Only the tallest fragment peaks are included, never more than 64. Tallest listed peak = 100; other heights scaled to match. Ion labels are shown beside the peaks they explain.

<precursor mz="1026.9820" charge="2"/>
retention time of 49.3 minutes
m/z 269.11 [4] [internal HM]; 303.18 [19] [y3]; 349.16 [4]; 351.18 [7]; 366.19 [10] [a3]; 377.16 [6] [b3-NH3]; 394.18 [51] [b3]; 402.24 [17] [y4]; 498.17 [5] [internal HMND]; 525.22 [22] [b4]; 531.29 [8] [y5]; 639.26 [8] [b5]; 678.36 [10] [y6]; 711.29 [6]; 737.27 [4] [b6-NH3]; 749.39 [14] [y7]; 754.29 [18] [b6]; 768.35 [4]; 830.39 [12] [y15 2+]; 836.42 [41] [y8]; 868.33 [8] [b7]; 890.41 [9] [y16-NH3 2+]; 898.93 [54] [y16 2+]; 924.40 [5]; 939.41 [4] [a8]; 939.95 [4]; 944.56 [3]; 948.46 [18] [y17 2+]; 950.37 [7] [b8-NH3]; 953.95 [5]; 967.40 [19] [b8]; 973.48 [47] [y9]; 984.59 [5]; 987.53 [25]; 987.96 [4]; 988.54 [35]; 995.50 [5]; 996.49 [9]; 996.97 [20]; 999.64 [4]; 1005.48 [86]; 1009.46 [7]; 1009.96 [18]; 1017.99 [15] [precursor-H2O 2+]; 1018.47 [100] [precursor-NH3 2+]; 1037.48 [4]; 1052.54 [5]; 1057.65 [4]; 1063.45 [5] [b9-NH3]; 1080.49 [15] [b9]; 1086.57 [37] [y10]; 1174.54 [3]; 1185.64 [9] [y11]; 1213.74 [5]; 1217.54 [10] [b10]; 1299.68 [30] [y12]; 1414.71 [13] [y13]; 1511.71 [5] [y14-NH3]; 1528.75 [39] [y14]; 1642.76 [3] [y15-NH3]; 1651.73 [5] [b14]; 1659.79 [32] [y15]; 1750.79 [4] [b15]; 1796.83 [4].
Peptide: (carb)-NVHMNDNVLHSAFEVGAR, probability 99%
PTMs: carbamylation on the N-terminus
Formula: C86H133N29O28S
Calculated mass: 2051.9596 Da
Error: -4.9 ppm
Bond coverage: 15 of 17
Protein match: GDP-L-fucose synthase (GFUS, Q13630)
Position in protein: 90-107
Precursor neutral mass: 2051.949 Da
Residues whose order the peaks leave open: G16-R18

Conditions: The origin of the sample is Homo sapiens. Sample conditions: strain: BT-474; material: cultured breast cancer cells; extract: full proteome, hydrophilic strong anion exchange fractionation; fraction: 9. Cleavage enzyme: trypsin. Note that fragmentation was by HCD.